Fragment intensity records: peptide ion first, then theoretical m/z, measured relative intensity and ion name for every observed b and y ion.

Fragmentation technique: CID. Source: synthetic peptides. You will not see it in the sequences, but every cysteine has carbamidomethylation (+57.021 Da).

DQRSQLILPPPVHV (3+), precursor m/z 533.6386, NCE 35
226.1368 1 y4 2+
244.0928 1 b2
244.1166 1 b4 2+
255.1452 1 y2
274.6632 4 y5 2+
308.1459 1 b5 2+
323.1896 27 y6 2+
354.2136 1 y3
364.6879 2 b6 2+
379.7316 13 y7 2+
400.1939 1 b3
421.2299 36 b7 2+
436.2737 1 y8 2+
451.2664 2 y4
477.7720 90 b8 2+
487.2259 2 b4
492.8157 1 y9 2+
548.3191 7 y5
600.3610 1 y11 2+
615.2845 1 b5
623.3511 8 b11 2+
645.3719 100 y6
678.4115 1 y12 2+
728.3686 6 b6
741.4148 2 b13 2+
742.4408 2 y13 2+
758.4559 11 y7
841.4526 17 b7
871.5400 1 y8
954.5367 12 b8
984.6241 1 y9
1344.7634 1 b12

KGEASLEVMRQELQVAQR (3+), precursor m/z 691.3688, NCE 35
237.1214 1 b5 2+
237.1452 1 y4 2+
301.1745 1 y5 2+
303.1775 1 y2
315.1663 1 b3
358.1847 1 b7 2+
374.2146 1 y3
386.2034 3 b4
407.7189 1 b8 2+
422.2378 1 y7 2+
473.2354 3 b5
473.2391 3 b9 2+
473.2831 3 y4
486.2671 1 y8 2+
551.2897 3 b10 2+
564.3176 3 y9 2+
586.3195 2 b6
601.3416 4 y5
615.3190 2 b11 2+
629.8379 4 y10 2+
679.3721 23 y11 2+
679.8403 23 b12 2+
714.4257 4 y6
715.3621 4 b7
736.3823 2 b13 2+
743.8934 12 y12 2+
800.4116 12 b14 2+
800.4354 12 y13 2+
814.4305 2 b8
843.9514 22 y14 2+
849.9458 3 b15 2+
879.4700 24 y15 2+
885.4644 3 b16 2+
943.9913 18 y16 2+
945.4710 8 b9
949.4937 3 b17 2+
971.5269 3 y8
972.5020 100 y17 2+
1101.5721 1 b10
1127.6279 1 y9
1229.6307 1 b11
1258.6685 1 y10
1357.7369 1 y11
1358.6732 1 b12
1471.7573 1 b13
1486.7794 1 y12
1769.9214 1 b16

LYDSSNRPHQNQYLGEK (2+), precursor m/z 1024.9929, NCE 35
333.1768 6 y3
392.1816 2 b3
446.2609 8 y4
479.2137 2 b4
535.7543 1 b9 2+
566.2457 1 b5
599.7836 2 b10 2+
607.3016 1 y10 2+
609.3243 11 y5
656.8051 2 b11 2+
680.2886 3 b6
685.3522 2 y11 2+
720.8344 13 b12 2+
737.3828 6 y6
742.3737 2 y12 2+
785.8896 3 y13 2+
802.3660 32 b13 2+
829.4057 100 y14 2+
836.3897 30 b7
851.4258 17 y7
858.9081 24 b14 2+
886.9192 22 y15 2+
887.4188 22 b15 2+
933.4424 1 b8
951.9401 58 b16 2+
968.4508 2 y16 2+
979.4843 9 y8
1070.5013 17 b9
1116.5432 2 y9
1198.5599 15 b10
1213.5961 19 y10
1312.6029 9 b11
1369.6971 4 y11
1440.6615 17 b12
1483.7400 1 y12
1603.7249 13 b13
1657.8041 1 y14
1716.8088 11 b14
1772.8311 1 y15
1773.8303 2 b15
1902.8729 1 b16

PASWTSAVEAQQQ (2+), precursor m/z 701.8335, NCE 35
256.1292 1 b3
275.1350 9 y2
403.1936 10 y3
442.2085 5 b4
474.2307 24 y4
543.2562 7 b5
603.2733 100 y5
630.2882 8 b6
773.3788 8 y7
800.3937 94 b8
860.4108 12 y8
929.4363 33 b9
961.4585 8 y9
1000.4734 16 b10
1128.5320 16 b11
1147.5378 3 y10
1234.5698 1 y11
1256.5906 11 b12
1305.6069 1 y12

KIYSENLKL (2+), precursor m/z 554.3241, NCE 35
242.1863 12 b2
244.1656 1 y4 2+
260.1969 14 y2
311.1658 1 b5 2+
368.1872 1 b6 2+
373.2809 3 y3
405.2496 10 b3
424.7292 1 b7 2+
433.7346 1 y7 2+
487.3239 9 y4
488.7767 8 b8 2+
490.2766 1 y8 2+
492.2816 3 b4
616.3665 4 y5
621.3243 10 b5
703.3985 21 y6
735.3672 14 b6
848.4512 100 b7
866.4618 91 y7
976.5462 12 b8
979.5459 59 y8

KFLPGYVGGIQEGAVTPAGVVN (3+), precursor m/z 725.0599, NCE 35
232.1292 3 y2
272.1681 1 b5 2+
276.1707 1 b2
331.1976 1 y3
388.2191 1 y4
389.2547 2 b3
403.2340 1 b7 2+
459.2562 1 y5
460.2554 1 b9 2+
486.3075 1 b4
516.7975 1 b10 2+
543.3289 1 b5
556.3090 4 y6
580.8268 1 b11 2+
645.3481 3 b12 2+
657.3566 6 y7
673.8588 2 b13 2+
706.3923 5 b6
709.3774 5 b14 2+
756.4250 2 y8
758.9116 5 b15 2+
805.4607 2 b7
809.4354 9 b16 2+
827.4622 1 y9
857.9618 1 b17 2+
862.4822 1 b8
884.4836 2 y10
893.4803 4 b18 2+
919.5036 1 b9
921.9911 14 b19 2+
971.5253 83 b20 2+
1013.5262 1 y11
1021.0595 100 b21 2+
1032.5876 1 b10
1141.5848 1 y12
1160.6462 1 b11
1254.6688 1 y13
1289.6888 1 b12
1311.6903 1 y14
1346.7103 1 b13
1368.7118 1 y15
1417.7474 1 b14
1516.8158 1 b15
1617.8635 1 b16

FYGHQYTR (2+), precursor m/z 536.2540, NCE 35
175.1190 7 y1
253.1133 1 b4 2+
276.1666 5 y2
284.1479 5 y4 2+
311.1390 11 b2
317.1426 1 b5 2+
352.6774 25 y5 2+
368.1605 5 b3
381.1881 71 y6 2+
398.6743 1 b6 2+
439.2299 22 y3
449.1981 2 b7 2+
462.7198 43 y7 2+
505.2194 39 b4
567.2885 41 y4
633.2780 12 b5
704.3475 16 y5
761.3689 100 y6
796.3413 7 b6
897.3890 5 b7
924.4323 5 y7

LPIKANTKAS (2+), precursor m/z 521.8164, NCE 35
177.0870 2 y2
211.1441 7 b2
262.1837 1 b5 2+
296.1585 1 y6 2+
305.1819 3 y3
319.2052 1 b6 2+
324.2282 7 b3
360.2060 4 y7 2+
406.2296 4 y4
416.7480 12 y8 2+
433.7766 30 b8 2+
452.3231 11 b4
465.2744 58 y9 2+
469.2951 100 b9 2+
591.3097 12 y6
637.4032 4 b6
719.4046 14 y7
738.4509 7 b7
832.4887 8 y8
866.5458 6 b8
929.5414 3 y9
937.5829 1 b9